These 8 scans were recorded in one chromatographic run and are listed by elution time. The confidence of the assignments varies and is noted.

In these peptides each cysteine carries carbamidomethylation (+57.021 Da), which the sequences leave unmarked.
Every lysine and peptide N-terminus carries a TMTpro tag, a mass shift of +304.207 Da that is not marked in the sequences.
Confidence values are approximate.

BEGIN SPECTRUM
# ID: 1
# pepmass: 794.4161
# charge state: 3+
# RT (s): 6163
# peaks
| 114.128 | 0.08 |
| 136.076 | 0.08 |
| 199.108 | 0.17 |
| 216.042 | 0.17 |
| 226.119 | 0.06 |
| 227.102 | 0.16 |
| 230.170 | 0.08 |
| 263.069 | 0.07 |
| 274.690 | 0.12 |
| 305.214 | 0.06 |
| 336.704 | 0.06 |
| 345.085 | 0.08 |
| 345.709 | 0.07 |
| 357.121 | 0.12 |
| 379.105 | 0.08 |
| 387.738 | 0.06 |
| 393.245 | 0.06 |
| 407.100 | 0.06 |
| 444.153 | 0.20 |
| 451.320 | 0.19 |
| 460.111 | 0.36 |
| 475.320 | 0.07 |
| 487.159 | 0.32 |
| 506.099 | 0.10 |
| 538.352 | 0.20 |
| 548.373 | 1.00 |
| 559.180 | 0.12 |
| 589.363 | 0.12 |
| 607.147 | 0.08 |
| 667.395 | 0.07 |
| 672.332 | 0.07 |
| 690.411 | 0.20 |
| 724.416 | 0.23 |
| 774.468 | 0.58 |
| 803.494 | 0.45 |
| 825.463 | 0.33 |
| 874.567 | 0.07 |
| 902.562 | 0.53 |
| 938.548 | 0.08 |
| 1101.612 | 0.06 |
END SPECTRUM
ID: GINTLVTY[Phospho]DM[Oxidation]VPEPK - strong, 95%
PTMs: phosphorylation on Y8 and oxidation on M10
Backbone bonds with an ion: 8 of 14
Peak identities: 136.08 -> Y immonium, 199.11 -> PE-28 internal, 216.04 -> Y(ph) immonium, 227.10 -> PE internal, 263.07 -> DM[Oxidation] internal, 274.69 -> y2^2+, 305.21 -> intact tag, 345.09 -> TY[Phospho] internal, 387.74 -> y4^2+, 444.15 -> VTY[Phospho] internal, 451.32 -> y1, 460.11 -> TY[Phospho]D internal, 475.32 -> b2, 506.10 -> Y[Phospho]DM[Oxidation] internal, 548.37 -> y2, 559.18 -> VTY[Phospho]D internal, 589.36 -> b3, 607.15 -> TY[Phospho]DM[Oxidation] internal, 690.41 -> b4, 774.47 -> y4, 803.49 -> b5, 874.57 -> a6, 902.56 -> b6

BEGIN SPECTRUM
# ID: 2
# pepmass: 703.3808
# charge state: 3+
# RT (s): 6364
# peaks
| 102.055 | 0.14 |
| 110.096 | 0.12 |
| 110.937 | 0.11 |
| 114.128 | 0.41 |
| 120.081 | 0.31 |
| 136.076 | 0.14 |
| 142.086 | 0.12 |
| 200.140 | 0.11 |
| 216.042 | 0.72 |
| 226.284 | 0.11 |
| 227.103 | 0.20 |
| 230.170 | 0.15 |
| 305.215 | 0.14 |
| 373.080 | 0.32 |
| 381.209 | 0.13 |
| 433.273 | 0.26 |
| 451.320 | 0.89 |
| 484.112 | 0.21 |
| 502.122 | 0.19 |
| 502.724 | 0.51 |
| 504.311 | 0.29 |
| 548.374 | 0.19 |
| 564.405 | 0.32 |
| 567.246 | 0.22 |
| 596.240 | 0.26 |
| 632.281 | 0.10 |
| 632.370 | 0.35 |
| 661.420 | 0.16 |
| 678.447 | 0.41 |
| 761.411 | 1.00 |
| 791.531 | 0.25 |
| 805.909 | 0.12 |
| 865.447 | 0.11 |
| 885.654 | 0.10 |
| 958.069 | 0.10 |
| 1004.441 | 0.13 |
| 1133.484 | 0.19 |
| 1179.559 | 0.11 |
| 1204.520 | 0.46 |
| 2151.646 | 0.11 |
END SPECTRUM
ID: QAQEY[Phospho]EALLNIK - very strong, 99%
PTMs: phosphorylation on Y5
Backbone bonds with an ion: 11 of 11
Peak identities: 102.06 -> E immonium, 136.08 -> Y immonium, 216.04 -> Y(ph) immonium, 305.22 -> intact tag, 373.08 -> EY[Phospho] internal, 433.27 -> b1, 451.32 -> y1, 484.11 -> EY[Phospho]E-18 internal, 502.12 -> EY[Phospho]E internal, 504.31 -> b2, 564.41 -> y2, 632.37 -> b3, 661.42 -> y3-17, 678.45 -> y3, 761.41 -> b4, 791.53 -> y4, 1004.44 -> b5, 1133.48 -> b6, 1204.52 -> b7

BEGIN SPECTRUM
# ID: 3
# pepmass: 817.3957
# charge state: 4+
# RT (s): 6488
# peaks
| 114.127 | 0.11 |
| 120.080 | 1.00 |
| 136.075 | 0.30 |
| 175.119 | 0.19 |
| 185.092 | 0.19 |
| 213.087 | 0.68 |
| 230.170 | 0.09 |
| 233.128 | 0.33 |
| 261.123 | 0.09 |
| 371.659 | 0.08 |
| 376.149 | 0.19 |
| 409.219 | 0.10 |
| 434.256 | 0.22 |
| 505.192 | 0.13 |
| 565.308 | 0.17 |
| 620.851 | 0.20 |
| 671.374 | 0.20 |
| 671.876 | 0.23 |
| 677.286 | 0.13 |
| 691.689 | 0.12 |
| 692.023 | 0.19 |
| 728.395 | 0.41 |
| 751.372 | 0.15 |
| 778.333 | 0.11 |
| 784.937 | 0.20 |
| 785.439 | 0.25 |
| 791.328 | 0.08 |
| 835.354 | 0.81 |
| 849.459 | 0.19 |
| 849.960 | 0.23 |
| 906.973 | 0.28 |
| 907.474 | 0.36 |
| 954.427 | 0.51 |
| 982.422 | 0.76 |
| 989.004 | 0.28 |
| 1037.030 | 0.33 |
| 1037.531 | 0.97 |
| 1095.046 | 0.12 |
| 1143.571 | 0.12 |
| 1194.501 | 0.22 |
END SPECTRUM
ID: EY[Phospho]TGFPDPYDELNTGKGEGVAYR - very strong, 99%
PTMs: phosphorylation on Y2
Backbone bonds with an ion: 16 of 22
Peak identities: 120.08 -> F immonium, 136.08 -> Y immonium, 175.12 -> y1, 185.09 -> PD-28 internal, 213.09 -> PD internal, 233.13 -> PY-28 internal, 261.12 -> PY internal, 376.15 -> DPY internal, 409.22 -> y3, 434.26 -> b1, 505.19 -> PYDE internal, 565.31 -> y5, 620.85 -> y9^2+, 671.37 -> y10^2+, 671.88 -> y10^2+ M+1, 677.29 -> b2, 691.69 -> y16^3+, 692.02 -> y16^3+ M+1, 728.40 -> y11^2+, 751.37 -> y7, 778.33 -> b3, 784.94 -> y12^2+, 785.44 -> y12^2+ M+1, 835.35 -> b4, 849.46 -> y13^2+, 849.96 -> y13^2+ M+1, 906.97 -> y14^2+, 907.47 -> y14^2+ M+1, 954.43 -> a5, 982.42 -> b5, 1037.03 -> y16^2+, 1194.50 -> b7

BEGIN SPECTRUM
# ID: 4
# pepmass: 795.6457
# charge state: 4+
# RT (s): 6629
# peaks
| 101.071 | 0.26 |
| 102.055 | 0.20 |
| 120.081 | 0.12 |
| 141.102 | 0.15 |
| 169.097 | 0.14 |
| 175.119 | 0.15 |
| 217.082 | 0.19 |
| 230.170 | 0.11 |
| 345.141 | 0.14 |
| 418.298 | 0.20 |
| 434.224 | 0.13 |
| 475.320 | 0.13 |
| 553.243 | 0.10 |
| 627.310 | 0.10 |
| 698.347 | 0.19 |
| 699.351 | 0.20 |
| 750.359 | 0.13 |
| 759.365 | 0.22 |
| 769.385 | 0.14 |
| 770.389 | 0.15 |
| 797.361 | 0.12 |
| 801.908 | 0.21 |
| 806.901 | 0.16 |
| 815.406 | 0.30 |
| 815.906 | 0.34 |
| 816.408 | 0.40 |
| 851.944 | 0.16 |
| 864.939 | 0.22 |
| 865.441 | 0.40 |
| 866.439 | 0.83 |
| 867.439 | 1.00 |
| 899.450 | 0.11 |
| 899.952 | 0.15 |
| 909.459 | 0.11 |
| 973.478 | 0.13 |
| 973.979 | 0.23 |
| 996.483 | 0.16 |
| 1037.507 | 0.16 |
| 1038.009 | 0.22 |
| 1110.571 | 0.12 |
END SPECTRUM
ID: LGPGGLDDRY[Phospho]SLVSEQLEPAATSTYR - strong, 85% or another sequence or form - very weak, 15%
PTMs: phosphorylation on Y10
Backbone bonds with an ion: 7 of 25
Peak identities: 101.07 -> Q immonium, 102.06 -> E immonium, 175.12 -> y1, 345.14 -> SEQ internal, 418.30 -> b1, 475.32 -> b2, 627.31 -> y5, 698.35 -> y6, 769.39 -> y7, 866.44 -> y8, 867.44 -> y16-18^2+

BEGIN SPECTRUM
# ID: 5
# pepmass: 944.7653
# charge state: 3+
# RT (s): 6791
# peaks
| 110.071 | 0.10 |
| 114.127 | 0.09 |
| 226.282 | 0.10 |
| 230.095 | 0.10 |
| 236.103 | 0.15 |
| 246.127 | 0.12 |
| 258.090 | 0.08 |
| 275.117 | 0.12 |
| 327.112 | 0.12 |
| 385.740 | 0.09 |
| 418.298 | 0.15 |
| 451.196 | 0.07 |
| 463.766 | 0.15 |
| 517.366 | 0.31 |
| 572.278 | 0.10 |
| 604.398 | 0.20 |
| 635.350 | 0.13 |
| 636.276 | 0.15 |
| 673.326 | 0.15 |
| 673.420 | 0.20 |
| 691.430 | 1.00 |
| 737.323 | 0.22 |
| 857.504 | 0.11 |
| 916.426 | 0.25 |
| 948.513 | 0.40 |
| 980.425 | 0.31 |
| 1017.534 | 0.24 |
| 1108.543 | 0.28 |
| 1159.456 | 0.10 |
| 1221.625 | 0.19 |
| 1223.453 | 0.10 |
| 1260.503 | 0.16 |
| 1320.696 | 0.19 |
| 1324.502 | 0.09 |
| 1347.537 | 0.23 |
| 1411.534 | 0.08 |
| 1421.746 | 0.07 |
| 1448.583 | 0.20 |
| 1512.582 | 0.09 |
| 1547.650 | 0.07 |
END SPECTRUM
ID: LVSSPCCIVTSTY[Phospho]GWTANM[Oxidation]ER - very strong, 99%
PTMs: phosphorylation on Y13 and oxidation on M19
Backbone bonds with an ion: 15 of 20
Peak identities: 230.10 -> PC-28 internal, 258.09 -> PC internal, 418.30 -> b1, 451.20 -> y3, 517.37 -> b2, 572.28 -> y5-64, 604.40 -> b3, 636.28 -> y5, 673.33 -> y6-64, 673.42 -> b4-18, 691.43 -> b4, 737.32 -> y6, 916.43 -> y8-64, 948.51 -> b6, 980.43 -> y8, 1108.54 -> b7, 1159.46 -> y9-64, 1221.63 -> b8, 1223.45 -> y9, 1260.50 -> y10-64, 1320.70 -> b9, 1324.50 -> y10, 1347.54 -> y11-64, 1411.53 -> y11, 1421.75 -> b10, 1448.58 -> y12-64, 1512.58 -> y12, 1547.65 -> y13-64

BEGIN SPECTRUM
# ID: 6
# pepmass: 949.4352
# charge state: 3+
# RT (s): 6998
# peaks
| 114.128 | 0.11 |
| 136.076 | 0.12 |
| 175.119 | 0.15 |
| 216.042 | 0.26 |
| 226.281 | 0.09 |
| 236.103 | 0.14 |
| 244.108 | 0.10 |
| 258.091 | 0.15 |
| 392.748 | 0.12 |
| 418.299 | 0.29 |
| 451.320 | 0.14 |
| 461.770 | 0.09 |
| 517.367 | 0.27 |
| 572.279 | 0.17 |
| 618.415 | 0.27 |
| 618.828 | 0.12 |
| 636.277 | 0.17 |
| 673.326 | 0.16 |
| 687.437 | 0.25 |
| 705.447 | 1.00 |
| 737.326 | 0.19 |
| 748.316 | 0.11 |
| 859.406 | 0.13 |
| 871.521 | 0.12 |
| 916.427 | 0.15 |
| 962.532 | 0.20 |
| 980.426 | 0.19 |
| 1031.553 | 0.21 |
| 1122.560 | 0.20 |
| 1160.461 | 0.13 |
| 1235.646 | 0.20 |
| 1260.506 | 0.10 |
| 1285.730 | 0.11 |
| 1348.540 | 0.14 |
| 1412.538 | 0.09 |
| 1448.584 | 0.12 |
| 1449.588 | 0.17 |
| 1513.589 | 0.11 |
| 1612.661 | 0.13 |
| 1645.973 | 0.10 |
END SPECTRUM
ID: LVTSPCCIVTSTY[Phospho]GWTANM[Oxidation]ER - weak, 50% or LVTSPCCIVTS[Phospho]TYGWTANM[Oxidation]ER - very weak, 20% or LVTSPCCIVT[Phospho]STYGWTANM[Oxidation]ER - very weak, 15% or LVTSPCCIVTST[Phospho]YGWTANM[Oxidation]ER - very weak, 10%
The site of the modification is ambiguous.
Peak identities (top candidate): 136.08 -> Y immonium, 175.12 -> y1, 216.04 -> Y(ph) immonium, 244.11 -> GW internal, 258.09 -> PC internal, 418.30 -> b1, 517.37 -> b2, 572.28 -> y5-64, 618.42 -> b3, 636.28 -> y5, 673.33 -> y6-64, 687.44 -> b4-18, 705.45 -> b4, 737.33 -> y6, 859.41 -> y7-64, 916.43 -> y8-64, 962.53 -> b6, 980.43 -> y8, 1122.56 -> b7, 1235.65 -> b8, 1260.51 -> y10-64, 1448.58 -> y12-64, 1449.59 -> y12-64 M+1

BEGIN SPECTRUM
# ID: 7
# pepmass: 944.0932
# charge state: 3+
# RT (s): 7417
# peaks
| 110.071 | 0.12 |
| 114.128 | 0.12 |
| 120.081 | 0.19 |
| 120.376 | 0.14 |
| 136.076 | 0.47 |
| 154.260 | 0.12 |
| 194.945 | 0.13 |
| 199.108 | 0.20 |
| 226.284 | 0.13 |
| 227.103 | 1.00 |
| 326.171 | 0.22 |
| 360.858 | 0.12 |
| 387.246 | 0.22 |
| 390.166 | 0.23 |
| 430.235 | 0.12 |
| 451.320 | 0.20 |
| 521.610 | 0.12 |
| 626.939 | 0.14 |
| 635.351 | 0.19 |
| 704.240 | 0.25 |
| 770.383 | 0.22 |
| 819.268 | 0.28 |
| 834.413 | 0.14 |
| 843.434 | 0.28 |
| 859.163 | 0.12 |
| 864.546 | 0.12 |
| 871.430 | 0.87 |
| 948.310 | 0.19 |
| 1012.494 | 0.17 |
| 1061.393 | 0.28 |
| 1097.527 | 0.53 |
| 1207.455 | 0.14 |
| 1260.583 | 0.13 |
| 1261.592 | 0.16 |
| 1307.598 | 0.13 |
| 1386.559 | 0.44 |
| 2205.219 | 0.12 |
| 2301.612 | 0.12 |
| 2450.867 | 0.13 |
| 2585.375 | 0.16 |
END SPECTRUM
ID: TFCGTPEYLAPEVLEDNDY[Phospho]GR - strong, 90%
PTMs: phosphorylation on Y19
Backbone bonds with an ion: 9 of 20
Peak identities: 120.08 -> F immonium, 136.08 -> Y immonium, 199.11 -> TP internal, 227.10 -> PE internal, 326.17 -> PEV internal, 390.17 -> PEY internal, 704.24 -> y5, 770.38 -> b4, 819.27 -> y6, 843.43 -> a5, 871.43 -> b5, 948.31 -> y7, 1061.39 -> y8, 1097.53 -> b7, 1260.58 -> b8, 1261.59 -> b8 M+1, 1386.56 -> y11

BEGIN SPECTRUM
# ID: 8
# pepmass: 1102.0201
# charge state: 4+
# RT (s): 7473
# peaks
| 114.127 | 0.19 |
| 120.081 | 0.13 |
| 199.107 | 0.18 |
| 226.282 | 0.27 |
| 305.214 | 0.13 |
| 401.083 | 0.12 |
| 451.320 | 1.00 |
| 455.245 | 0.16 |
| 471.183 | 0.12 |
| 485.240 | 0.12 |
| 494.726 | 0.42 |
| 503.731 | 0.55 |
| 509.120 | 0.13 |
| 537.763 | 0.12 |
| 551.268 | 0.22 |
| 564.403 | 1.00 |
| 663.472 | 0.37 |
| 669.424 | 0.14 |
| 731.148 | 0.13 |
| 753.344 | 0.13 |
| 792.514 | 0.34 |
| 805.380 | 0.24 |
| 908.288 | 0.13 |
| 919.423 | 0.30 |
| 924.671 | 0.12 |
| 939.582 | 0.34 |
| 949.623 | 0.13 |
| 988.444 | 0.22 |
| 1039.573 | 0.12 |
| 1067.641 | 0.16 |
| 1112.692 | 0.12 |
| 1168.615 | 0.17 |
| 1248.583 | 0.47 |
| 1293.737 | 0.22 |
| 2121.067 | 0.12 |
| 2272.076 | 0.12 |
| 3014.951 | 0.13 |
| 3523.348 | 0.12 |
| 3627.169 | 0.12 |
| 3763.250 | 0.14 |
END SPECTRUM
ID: Y[Phospho]GSLNSLESTSSSGIGSYSTQM[Oxidation]SGTDNPEQFEVLK - strong, 90%
PTMs: phosphorylation on Y1 and oxidation on M22
Backbone bonds with an ion: 10 of 34
Peak identities: 120.08 -> F immonium, 305.21 -> intact tag, 451.32 -> y1, 564.40 -> y2, 663.47 -> y3, 792.51 -> y4, 805.38 -> b4, 919.42 -> b5, 939.58 -> y5, 988.44 -> b6-18, 1067.64 -> y6, 1248.58 -> b8, 1293.74 -> y8

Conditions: The sample derives from Homo sapiens. Experimental condition: material: cultured cancer cells; medium: RPMI-1640 with 10% FBS; extract: phosphotyrosine peptide immunoprecipitation then Fe-NTA enrichment. Proteolysis was carried out with trypsin. Spectra from Orbitrap Exploris 480, fragmentation method HCD.